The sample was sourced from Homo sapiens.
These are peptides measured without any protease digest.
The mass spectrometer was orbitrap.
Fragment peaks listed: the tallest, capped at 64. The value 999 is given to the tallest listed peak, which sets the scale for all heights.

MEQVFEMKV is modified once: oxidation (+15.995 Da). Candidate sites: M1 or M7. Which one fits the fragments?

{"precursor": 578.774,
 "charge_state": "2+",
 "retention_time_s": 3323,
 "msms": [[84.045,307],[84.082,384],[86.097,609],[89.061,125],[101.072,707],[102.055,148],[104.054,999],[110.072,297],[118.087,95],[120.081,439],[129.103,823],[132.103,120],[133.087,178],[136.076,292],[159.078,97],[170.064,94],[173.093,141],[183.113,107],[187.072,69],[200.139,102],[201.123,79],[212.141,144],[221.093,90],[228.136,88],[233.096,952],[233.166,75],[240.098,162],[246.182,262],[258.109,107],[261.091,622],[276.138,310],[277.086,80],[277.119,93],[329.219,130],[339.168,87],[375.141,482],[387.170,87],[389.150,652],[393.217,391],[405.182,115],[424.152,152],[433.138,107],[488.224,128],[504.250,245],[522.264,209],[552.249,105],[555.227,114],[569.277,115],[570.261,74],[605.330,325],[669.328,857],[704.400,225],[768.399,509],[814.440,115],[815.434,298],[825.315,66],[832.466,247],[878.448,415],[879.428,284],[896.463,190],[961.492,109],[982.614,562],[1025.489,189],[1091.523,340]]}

Assigned site M7: MEQVFEM[+15.9949]KV. The modification must be on M7, not on M1, to fit b2 at 261.091, b3 at 389.150 and y5 at 669.328.

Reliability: 99%
Explained peaks: [(84.05, "immonium E-H2O"), (84.08, "immonium K-NH3"), (101.07, "immonium Q"), (102.06, "immonium E"), (104.05, "immonium M"), (118.09, "y1"), (120.08, "immonium F"), (200.14, "internal QV-CO"), (228.14, "internal QV"), (233.10, "a2"), (240.10, "internal EQ-H2O"), (246.18, "y2"), (258.11, "internal EQ"), (261.09, "b2"), (276.14, "internal M[+15.9949]K"), (277.09, "internal EM[+15.9949]"), (277.12, "internal FE"), (329.22, "y3-CH4SO"), (387.17, "internal EM[+15.9949]K-H2O"), (389.15, "b3"), (393.22, "y3"), (405.18, "internal EM[+15.9949]K"), (424.15, "internal FEM[+15.9949]"), (488.22, "b4"), (504.25, "y4-H2O"), (522.26, "y4"), (552.25, "internal FEM[+15.9949]K"), (570.26, "p-NH3++"), (605.33, "y5-CH4SO"), (669.33, "y5"), (704.40, "y6-CH4SO"), (768.40, "y6"), (878.45, "y7-H2O"), (879.43, "y7-NH3"), (896.46, "y7")]